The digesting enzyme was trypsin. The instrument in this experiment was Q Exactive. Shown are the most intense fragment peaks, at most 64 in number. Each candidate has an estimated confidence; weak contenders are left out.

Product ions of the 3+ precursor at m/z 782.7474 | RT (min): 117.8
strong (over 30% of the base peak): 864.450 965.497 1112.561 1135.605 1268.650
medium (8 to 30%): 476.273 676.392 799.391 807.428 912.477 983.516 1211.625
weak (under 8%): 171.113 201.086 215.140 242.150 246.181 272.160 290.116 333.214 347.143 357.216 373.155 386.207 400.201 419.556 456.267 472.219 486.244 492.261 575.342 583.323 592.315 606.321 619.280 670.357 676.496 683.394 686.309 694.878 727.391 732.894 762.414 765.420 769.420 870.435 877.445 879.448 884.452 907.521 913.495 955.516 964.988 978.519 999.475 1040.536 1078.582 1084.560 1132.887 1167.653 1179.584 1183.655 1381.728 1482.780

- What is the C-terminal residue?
  K, that is, lysine.

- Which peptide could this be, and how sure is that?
  LDDVREALAEVGITGMTVTEVK, firm

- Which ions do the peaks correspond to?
  1112.561: b(10)+, 1268.650: b(12)+, 965.497: y(9)+, 864.450: y(8)+, 1135.605: y(11)+, 983.516: b(9)+, 1211.625: b(11)+, 807.428: y(7)+, 676.392: y(6)+, 912.477: b(8)+, 799.391: b(7)+, 476.273: y(4)+, 575.342: y(5)+, 1381.728: b(13)+, 1084.560: a(10)+, 1078.582: y(10)+, 1482.780: b(14)+, 246.181: y(2)+, 877.445: b(17)-H2O++, 272.160: int. GIT, 201.086: int. EA, 215.140: int. IT, 492.261: b(9)++, 400.201: b(7)++, 955.516: a(9)+, 765.420: y(15)-H2O++, 732.894: b(14)-H2O++, 290.116: int. TGM, 606.321: b(11)++, 357.216: y(3)-H2O+
Another precursor seems to contribute: VAAVVNNGVVLESDVDGLMQSVK, 3+, precursor 781.75. Ions: 171.113: b(2)+, 242.150: b(3)+, 333.214: y(3)+, 592.315: y(5)+, 762.414: y(7)+